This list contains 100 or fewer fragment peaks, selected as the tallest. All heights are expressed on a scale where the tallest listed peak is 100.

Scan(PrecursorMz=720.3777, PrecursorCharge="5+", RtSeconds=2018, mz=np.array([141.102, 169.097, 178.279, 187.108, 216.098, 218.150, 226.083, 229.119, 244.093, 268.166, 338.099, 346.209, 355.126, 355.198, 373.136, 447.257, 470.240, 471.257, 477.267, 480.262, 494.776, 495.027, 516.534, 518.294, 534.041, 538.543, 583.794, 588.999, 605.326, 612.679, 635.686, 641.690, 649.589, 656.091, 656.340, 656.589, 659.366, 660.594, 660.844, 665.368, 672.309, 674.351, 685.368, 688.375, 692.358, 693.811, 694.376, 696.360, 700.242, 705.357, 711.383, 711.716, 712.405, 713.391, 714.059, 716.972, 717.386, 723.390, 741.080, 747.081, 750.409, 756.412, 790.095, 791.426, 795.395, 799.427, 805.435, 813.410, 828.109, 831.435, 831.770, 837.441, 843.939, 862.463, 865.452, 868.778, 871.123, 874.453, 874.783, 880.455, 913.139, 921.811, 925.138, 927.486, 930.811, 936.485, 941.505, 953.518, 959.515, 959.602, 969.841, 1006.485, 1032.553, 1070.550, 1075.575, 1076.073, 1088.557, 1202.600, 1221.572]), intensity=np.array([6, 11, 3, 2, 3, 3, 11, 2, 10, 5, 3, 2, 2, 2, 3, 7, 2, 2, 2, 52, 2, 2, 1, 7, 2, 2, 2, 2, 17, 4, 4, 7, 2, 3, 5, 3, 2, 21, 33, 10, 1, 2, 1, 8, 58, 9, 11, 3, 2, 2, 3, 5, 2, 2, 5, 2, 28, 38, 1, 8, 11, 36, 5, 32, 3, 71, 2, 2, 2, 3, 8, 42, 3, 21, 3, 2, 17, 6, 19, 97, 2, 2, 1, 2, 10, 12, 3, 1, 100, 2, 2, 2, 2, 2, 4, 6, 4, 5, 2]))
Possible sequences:
1. ELRVLSNRRIGENLNASASSVENEPAVSSATQAK (firm, 99%)
PTMs: none
Precursor error: +0.4 ppm
Matched intensity: 72%
Cleavages seen: 19 of 33
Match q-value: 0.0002
From protein: Little elongation complex subunit 2 (ICE2, Q659A1)
Position in protein: 42-75
Order not shown by the fragments: E1-E12, N13-N15, A33-K34
Matched peaks:
y10 959.52
b24 3+ 880.46
b22 3+ 799.43
y7 692.36
y10 2+ 480.26
b23 3+ 837.44
b20 3+ 723.39
b21 3+ 756.41
y8 791.43
y9 862.46
y6 605.33
b26 3+ 936.49
internal-PA 169.10
internal-EN-H2O 226.08
b19 3+ 694.38
internal-EN 244.09
b18 3+ 665.37
y5 518.29
y4 447.26
b17 3+ 641.69
b20-NH3 2+ 1076.07
internal-PA-CO 141.10
internal-PAV 268.17
y12 1202.60
b16 3+ 612.68
y11 1088.56
b20-H2O 2+ 1075.58
y10-H2O 941.51
internal-EN-CO 216.10
internal-ENE 373.14
y2 218.15
y3 346.21
internal-ENE-H2O 355.13
y7-H2O 674.35
internal-PAVS 355.20
b15 3+ 589.00
b19-NH3 2+ 1032.55
y11-H2O 1070.55
internal-SV 187.11
precursor-NH3 5+ 716.97
y10-H2O 2+ 471.26
b12 2+ 712.41
internal-VE 229.12
b17-NH3 2+ 953.52

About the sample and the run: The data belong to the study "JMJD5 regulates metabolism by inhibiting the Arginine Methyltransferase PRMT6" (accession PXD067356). Organisms in this study: Homo sapiens and Mus musculus. Proteins were proteolysed with trypsin. Acquisition details: instrument Orbitrap Fusion Lumos, fragmentation HCD.